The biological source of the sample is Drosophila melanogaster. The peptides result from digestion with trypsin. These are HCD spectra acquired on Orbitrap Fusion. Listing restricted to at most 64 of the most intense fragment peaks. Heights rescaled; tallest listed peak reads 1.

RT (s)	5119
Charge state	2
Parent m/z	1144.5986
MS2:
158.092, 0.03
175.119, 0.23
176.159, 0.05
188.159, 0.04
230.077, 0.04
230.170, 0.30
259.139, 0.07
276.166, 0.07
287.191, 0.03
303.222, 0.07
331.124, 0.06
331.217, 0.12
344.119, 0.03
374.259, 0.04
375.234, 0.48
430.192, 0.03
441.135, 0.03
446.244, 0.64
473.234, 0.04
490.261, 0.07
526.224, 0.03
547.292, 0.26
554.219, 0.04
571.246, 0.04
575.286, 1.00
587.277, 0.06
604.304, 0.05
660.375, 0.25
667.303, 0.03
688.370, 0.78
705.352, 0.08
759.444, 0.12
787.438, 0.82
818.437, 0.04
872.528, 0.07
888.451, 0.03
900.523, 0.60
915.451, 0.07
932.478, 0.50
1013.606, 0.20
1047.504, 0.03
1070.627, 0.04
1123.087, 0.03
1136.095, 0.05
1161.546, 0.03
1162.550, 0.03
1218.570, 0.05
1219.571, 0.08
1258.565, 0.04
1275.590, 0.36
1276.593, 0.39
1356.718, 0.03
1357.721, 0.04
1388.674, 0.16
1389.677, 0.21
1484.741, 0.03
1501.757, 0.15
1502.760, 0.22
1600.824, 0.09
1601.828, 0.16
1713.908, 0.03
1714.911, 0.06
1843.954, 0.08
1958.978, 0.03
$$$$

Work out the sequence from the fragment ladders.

The precursor is at m/z 1144.5986, its charge is 2+, and its neutral mass is 2287.183 Da.

y series, reading in from the C-terminus, initial value water plus a proton (19.018):
y1 175.119: +156.101 = R
y2 276.166: +101.047 = T
y3 375.234: +99.068 = V
y4 490.261: +115.027 = D
y5 604.304: +114.043 = N
y6 705.352: +101.048 = T
y7 818.437: +113.085 = L/I
y8 932.478: +114.041 = N
y9 1047.504: +115.026 = D
y10 1161.546: +114.042 = N
y11 1218.570: +57.024 = G
y12 1275.590: +57.020 = G
y13 1388.674: +113.084 = L/I
y14 1501.757: +113.083 = L/I
y15 1600.824: +99.067 = V
y16 1713.908: +113.084 = L/I
From the final y ion to the whole peptide (MH+): 574.28 = residues not identified by this step

Beginning at a proton (1.007), read the b ions from the N-terminus:
b1 331.217: +330.210 = T with the terminal +229.16
b2 446.244: +115.027 = D
b3 575.286: +129.042 = E
b4 688.370: +113.084 = L/I
b5 787.438: +99.068 = V
b6 900.523: +113.085 = L/I
b7 1013.606: +113.083 = L/I
b8 1070.627: +57.021 = G
b ion 1356.718: +286.091 = residues not identified by this step

For the matched peptide, (+229.16)-TDEIVLIGGNDNITNDVTR, the calculated mass is 2287.186 Da. These steps cannot tell L from I.

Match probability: 0.99
Fragment annotation: y1 at 175.12, y2 at 276.17, y3 at 375.23, y4 at 490.26, y5 at 604.30, y6 at 705.35, y7 at 818.44, y8 at 932.48, y9 at 1047.50, y10 at 1161.55, y11 at 1218.57, y12 at 1275.59, y13 at 1388.67, y14 at 1501.76, y15 at 1600.82, y16 at 1713.91, b1 at 331.22, b2 at 446.24, b3 at 575.29, b4 at 688.37, b5 at 787.44, b6 at 900.52, b7 at 1013.61, b8 at 1070.63, b11 at 1356.72, y1-NH3 at 158.09, y2-NH3 at 259.14, y4-NH3 at 473.23, y5-NH3 at 587.28, y8-NH3 at 915.45, y12-NH3 at 1258.57, y14-NH3 at 1484.74, a1 at 303.22, a3 at 547.29, a4 at 660.38, a5 at 759.44, a6 at 872.53, precursor-NH3^2+ at 1136.10, internal ND at 230.08, internal TND at 331.12, internal NDN at 344.12, internal TNDV at 430.19, whole tag at 230.17, y10 iso1 at 1162.55, y11 iso1 at 1219.57, y12 iso1 at 1276.59, b11 iso1 at 1357.72, y13 iso1 at 1389.68, y14 iso1 at 1502.76, y15 iso1 at 1601.83